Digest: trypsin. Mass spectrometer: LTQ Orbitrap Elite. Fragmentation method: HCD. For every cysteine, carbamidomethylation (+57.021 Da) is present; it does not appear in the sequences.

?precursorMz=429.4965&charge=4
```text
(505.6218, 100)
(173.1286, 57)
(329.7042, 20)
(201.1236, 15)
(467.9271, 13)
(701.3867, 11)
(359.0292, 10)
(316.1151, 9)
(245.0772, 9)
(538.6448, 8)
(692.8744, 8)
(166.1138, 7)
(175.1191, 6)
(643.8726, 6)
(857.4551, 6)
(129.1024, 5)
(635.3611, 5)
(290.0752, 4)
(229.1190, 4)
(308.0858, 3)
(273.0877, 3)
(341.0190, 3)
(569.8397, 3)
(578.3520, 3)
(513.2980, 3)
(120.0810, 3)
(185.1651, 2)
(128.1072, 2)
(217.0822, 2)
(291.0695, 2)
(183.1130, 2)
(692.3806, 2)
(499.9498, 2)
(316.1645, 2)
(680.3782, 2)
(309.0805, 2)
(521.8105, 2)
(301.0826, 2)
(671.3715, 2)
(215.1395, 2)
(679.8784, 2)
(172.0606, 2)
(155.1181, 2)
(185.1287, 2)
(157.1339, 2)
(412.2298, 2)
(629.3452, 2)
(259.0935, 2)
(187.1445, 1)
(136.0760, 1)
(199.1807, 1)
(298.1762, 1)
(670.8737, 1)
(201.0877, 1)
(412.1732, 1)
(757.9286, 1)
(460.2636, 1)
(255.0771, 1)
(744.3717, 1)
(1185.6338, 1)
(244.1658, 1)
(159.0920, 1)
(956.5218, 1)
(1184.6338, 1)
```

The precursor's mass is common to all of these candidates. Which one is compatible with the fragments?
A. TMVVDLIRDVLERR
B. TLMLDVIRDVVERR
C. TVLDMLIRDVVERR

C, i.e. TVLDMLIRDVVERR.

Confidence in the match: confident, 99%
What each peak is: {"y2 2+": 166.1138, "a2": 173.1286, "y1": 175.1191, "b2-H2O": 183.1130, "b2": 201.1236, "internal-LD": 229.1190, "y5 2+": 329.7042, "y3": 460.2636, "y11 3+": 467.9271, "y12 3+": 505.6218, "y8-NH3 2+": 513.2980, "y8 2+": 521.8105, "y13 3+": 538.6448, "y9-NH3 2+": 569.8397, "y9 2+": 578.3520, "y10-NH3 2+": 635.3611, "y10 2+": 643.8726, "y11-H2O 2+": 692.3806, "b12 2+": 692.8744, "y11 2+": 701.3867, "y12 2+": 757.9286}